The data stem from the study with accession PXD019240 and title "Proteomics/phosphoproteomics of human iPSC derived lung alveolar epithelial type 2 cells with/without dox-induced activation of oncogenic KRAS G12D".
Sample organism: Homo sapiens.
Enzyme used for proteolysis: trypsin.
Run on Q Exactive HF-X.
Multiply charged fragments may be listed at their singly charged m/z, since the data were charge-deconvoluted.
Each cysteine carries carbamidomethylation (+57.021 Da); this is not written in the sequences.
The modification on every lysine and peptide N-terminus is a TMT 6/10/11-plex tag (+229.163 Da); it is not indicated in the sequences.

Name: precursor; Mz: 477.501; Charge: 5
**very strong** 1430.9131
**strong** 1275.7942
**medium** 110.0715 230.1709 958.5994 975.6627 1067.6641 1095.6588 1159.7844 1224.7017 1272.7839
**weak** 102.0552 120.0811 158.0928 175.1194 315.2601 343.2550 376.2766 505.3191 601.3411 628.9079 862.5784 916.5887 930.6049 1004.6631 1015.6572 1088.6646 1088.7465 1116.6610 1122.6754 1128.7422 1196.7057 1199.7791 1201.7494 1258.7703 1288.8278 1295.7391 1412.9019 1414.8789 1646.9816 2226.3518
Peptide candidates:
1) LEEKHEALLKEK | 0.99
PTMs: only the fixed ones
Intensity explained: 36%
Bond coverage: 10 of 11
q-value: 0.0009
From protein: Protein Hook homolog 1 (HOOK1, Q9UJC3)
Protein positions: 402-413
Species: Homo sapiens
Measured neutral mass: 2382.469 Da
Order taken from the database: none
Matched peaks: 958.5994: b4; 230.1709: intact tag; 1095.6588: b5; 110.0715: immonium H; 1159.7844: y6; 1224.7017: b6; 1067.6641: a5; 975.6627: y4; 1088.7465: y5; 930.6049: a4; 1295.7391: b7; 862.5784: y3; 1288.8278: y7; 376.2766: y1; 505.3191: y2; 102.0552: immonium E; 343.2550: b1; 601.3411: b3; 1196.7057: a6; 315.2601: a1